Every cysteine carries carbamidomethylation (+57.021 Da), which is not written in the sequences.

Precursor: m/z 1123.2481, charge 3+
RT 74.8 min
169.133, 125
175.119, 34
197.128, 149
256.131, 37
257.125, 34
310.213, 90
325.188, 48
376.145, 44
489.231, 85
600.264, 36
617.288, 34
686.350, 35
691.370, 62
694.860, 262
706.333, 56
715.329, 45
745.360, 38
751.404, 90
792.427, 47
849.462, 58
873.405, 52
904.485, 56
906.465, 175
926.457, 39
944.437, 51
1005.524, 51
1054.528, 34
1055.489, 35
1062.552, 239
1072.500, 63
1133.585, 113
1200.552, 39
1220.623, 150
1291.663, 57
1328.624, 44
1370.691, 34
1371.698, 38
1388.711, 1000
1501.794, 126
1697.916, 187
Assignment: SSSNIQQQAQQQTLQPVLPASAGVNTSSGTLAR
Estimated confidence: secure, 99%
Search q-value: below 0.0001
Explained peaks: 175.119: y1 +R; 691.370: y7; 792.427: y8 +T; 906.465: y9 +N; 1005.524: y10 +V; 1062.552: y11 +G; 1133.585: y12 +A; 1220.623: y13 +S; 1291.663: y14 +A; 1388.711: y15 +P; 694.860: y15^2+; 1501.794: y16 +L; 751.404: y16^2+; 1697.916: y18 +PV; 849.462: y18^2+; 376.145: b4; 489.231: b5 +I; 617.288: b6 +Q; 873.405: b8 +QQ; 944.437: b9 +A; 1072.500: b10 +Q; 1200.552: b11 +Q; 1328.624: b12 +Q; 1370.691: y15-H2O; 1371.698: y15-NH3; 686.350: y15-NH3^2+; 904.485: y19-H2O^2+; 600.264: b6-NH3; 169.133: int. PV-CO; 197.128: int. PV; 256.131: int. PAS; 257.125: int. QQ; 310.213: int. PVL; 325.188: int. QPV

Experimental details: Organism of origin: Lathyrus oleraceus. Conditions of this sample: material: chloroplast membrane fraction; extract: sucrose gradient membrane fraction, in-gel tryptic digest. Proteins were subjected to digestion with trypsin. Instrument | Orbitrap Eclipse.